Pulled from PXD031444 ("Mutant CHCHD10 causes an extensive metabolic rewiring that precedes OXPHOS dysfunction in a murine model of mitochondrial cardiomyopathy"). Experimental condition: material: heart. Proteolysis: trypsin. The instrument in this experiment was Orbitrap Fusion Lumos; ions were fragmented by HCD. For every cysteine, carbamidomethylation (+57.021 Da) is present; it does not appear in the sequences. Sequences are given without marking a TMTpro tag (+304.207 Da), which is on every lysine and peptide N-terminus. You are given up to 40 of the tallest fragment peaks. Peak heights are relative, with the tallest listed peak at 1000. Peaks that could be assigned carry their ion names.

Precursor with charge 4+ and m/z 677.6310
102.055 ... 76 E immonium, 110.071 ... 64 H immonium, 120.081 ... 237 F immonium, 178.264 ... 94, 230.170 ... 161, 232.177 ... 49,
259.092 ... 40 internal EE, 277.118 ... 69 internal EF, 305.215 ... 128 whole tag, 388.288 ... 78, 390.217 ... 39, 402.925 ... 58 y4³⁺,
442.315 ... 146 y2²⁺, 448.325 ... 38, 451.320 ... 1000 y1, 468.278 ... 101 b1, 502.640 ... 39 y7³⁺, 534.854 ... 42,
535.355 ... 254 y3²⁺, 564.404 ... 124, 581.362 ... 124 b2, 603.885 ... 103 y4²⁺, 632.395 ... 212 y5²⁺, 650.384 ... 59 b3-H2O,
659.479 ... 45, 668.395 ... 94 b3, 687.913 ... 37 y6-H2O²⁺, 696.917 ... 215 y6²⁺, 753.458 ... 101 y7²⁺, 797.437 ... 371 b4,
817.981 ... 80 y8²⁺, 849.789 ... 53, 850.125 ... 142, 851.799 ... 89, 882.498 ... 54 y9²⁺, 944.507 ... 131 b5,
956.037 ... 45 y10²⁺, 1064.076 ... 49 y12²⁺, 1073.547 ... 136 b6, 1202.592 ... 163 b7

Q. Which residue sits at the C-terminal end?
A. It is lysine (K).

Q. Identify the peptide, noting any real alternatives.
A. YLSEFEEIEGHWKK, very high, 99%

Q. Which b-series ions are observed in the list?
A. b1, b2, b3, b4, b5, b6 and b7.

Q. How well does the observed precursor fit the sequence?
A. Using the theoretical m/z of 677.6282, one obtains an error of +4.1 ppm.

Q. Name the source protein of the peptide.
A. Dystrophin (Dmd, P11531), residues 1020 to 1033; number of other genes with the same peptide: 1.